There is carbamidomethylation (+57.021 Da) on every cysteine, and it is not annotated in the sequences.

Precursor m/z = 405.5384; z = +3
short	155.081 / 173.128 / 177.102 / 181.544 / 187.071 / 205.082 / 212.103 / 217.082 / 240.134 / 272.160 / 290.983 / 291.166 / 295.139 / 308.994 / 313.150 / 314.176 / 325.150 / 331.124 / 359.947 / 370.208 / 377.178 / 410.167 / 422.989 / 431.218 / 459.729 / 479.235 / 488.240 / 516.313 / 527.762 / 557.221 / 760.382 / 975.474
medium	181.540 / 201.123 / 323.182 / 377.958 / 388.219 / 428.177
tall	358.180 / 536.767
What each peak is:
291.166 y3
388.219 y4
516.313 y5
323.182 y6++
760.382 y7
431.218 y8++
459.729 y9++
975.474 y10
488.240 y10++
536.767 y11++
358.180 y11+++
240.134 b3
370.208 y4-H2O
314.176 y6-H2O++
479.235 y10-H2O++
527.762 y11-H2O++
212.103 internal PGG
313.150 internal PGGT
331.124 internal GGTD
428.177 internal PGGTD
557.221 internal PGGTDE
Possible identities:
  AAPGGTDEKPSGK 0.99
Molecular formula: C50H83N15O20; Calculated monoisotopic mass: 1213.5939 Da; Precursor mass error: -0.4 ppm; Matched intensity: 64%; Protein match: 26S proteasome non-ATPase regulatory subunit 2 (PSMD2, Q13200); Protein's organism: Homo sapiens; Observed mass: 1213.593 Da; Cleavage: one end was not made by the enzyme

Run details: The sample was prepared from Homo sapiens. The sample: treatment: in situ SDA crosslinking with UV; fraction: SEC fraction 8. The proteins had been digested by trypsin. Measured on Orbitrap Eclipse.